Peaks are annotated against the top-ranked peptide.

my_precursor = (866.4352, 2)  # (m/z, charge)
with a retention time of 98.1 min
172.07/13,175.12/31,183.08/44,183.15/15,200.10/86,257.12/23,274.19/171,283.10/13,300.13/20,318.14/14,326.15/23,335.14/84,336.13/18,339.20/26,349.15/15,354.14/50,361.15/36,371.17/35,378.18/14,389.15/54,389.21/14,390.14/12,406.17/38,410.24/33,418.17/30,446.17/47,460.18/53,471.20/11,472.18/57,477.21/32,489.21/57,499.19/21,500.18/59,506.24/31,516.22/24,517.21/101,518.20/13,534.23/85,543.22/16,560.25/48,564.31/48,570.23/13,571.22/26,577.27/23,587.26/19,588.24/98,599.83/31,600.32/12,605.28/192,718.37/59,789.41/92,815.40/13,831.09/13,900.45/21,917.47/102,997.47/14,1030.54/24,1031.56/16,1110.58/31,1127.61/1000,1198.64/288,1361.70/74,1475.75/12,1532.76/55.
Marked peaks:
* 1198.64 = y11
* 605.28 = y5
* 274.19 = y2
* 917.47 = y8
* 517.21 = b5-NH3
* 588.24 = b6-NH3
* 789.41 = y7
* 200.10 = b2
* 534.23 = b5
* 335.14 = GNY internal
* 1361.70 = y12
* 718.37 = y6
* 1532.76 = y14
* 354.14 = b4-NH3
* 564.31 = y10^2+
* 183.08 = b2-NH3
* 406.17 = GNYA internal
* 371.17 = b4
* 410.24 = APIQ internal
* 175.12 = y1
* 506.24 = a5
* 1110.58 = y10-NH3
* 599.83 = y11^2+
* 339.20 = PIQ internal
* 1030.54 = y9
* 516.22 = b5-H2O
* 257.12 = b3
* 900.45 = y8-NH3
* 300.13 = QGN internal
* 587.26 = b6-H2O
* 349.15 = NYA internal
* 389.21 = y3
* 997.47 = b10-NH3
* 815.40 = b8
* 172.07 = GN internal
* 1475.75 = y13
Possible peptides: {"AQGNYAPIQAISEDVR": "almost certain"}
Chemical formula: C74H118N22O26; Bond coverage: 13 of 15; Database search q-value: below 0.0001; From protein: Coenzyme F420-0:L-glutamate ligase (WMQ36_02600, A0ABV1D237); Organism: Enterocloster hominis; Precursor neutral mass: 1730.856 Da

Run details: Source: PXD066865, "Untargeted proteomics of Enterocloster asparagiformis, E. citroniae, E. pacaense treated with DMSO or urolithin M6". The sample: material: cell lysate; treatment: vehicle (DMSO); time: 4 h. The proteins were cleaved with trypsin. The instrument used was Orbitrap Fusion.